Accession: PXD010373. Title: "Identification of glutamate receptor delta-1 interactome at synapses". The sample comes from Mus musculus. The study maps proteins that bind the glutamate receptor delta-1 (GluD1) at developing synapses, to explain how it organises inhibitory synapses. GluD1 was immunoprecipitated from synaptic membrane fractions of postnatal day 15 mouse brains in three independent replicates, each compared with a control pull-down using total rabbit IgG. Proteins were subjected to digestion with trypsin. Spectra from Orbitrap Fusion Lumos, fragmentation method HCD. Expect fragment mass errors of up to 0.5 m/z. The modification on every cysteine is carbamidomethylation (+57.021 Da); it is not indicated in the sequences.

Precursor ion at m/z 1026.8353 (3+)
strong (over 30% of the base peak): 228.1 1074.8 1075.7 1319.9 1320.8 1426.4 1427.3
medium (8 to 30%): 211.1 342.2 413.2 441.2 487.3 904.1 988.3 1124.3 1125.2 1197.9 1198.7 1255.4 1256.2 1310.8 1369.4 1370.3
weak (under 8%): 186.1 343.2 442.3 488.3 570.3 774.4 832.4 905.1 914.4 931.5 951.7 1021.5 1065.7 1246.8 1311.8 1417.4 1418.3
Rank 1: VQNVEDFVPEDGLDRSFLEDTSVPKDK (0.90)
Theoretical neutral mass: 3077.4829 Da; Taxon: Mus musculus
Assignments: 487.3 is y4, 774.4 is y7, 904.1 is y16^2, 1074.8 is y19^2, 1124.3 is y20^2, 1197.9 is y21^2, 1255.4 is y22^2, 1319.9 is y23^2, 1369.4 is y24^2, 1426.4 is y25^2, 228.1 is b2, 342.2 is b3, 441.2 is b4, 570.3 is b5, 832.4 is b7, 931.5 is b8, 1065.7 is y19-H2O^2, 1310.8 is y23-H2O^2, 1417.4 is y25-H2O^2, 211.1 is b2-NH3, 914.4 is b8-NH3, 413.2 is a4, 442.3 is b4 iso1, 488.3 is y4 iso1